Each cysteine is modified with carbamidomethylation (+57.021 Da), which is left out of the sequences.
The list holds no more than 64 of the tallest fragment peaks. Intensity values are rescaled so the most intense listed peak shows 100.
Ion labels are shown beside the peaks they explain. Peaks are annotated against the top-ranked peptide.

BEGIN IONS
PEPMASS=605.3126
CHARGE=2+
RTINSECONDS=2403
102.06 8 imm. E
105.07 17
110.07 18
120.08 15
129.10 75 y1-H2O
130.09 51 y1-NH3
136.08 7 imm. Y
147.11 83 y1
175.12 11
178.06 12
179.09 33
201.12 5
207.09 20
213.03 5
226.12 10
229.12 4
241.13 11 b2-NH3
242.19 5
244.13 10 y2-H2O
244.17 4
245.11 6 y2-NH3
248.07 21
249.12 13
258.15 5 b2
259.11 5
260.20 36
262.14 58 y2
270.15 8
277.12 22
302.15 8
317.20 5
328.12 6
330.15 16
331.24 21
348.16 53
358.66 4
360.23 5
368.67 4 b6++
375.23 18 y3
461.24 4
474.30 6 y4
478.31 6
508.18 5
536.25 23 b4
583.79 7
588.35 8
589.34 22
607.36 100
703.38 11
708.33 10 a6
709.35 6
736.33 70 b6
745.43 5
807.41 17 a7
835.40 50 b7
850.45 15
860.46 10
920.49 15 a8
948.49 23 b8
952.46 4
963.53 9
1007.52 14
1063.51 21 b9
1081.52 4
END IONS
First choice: TRYDAEVLDK, probability 99%
Modified residues: none
Formula: C52H84N14O19
Monoisotopic mass: 1208.6037 Da
Precursor error: +5.7 ppm
Intensity explained: 48%
Cleavages seen: 6 of 9
Protein: Large ribosomal subunit protein uL5 (RPL11, A0A1D8PHW1)
Protein's organism: Candida albicans

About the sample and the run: Sample organism: Candida albicans. Recorded for this sample: material: isolated mitochondria; extract: FASP trypsin digest. Protein digestion was performed with trypsin. Acquired on LTQ Orbitrap Elite with HCD.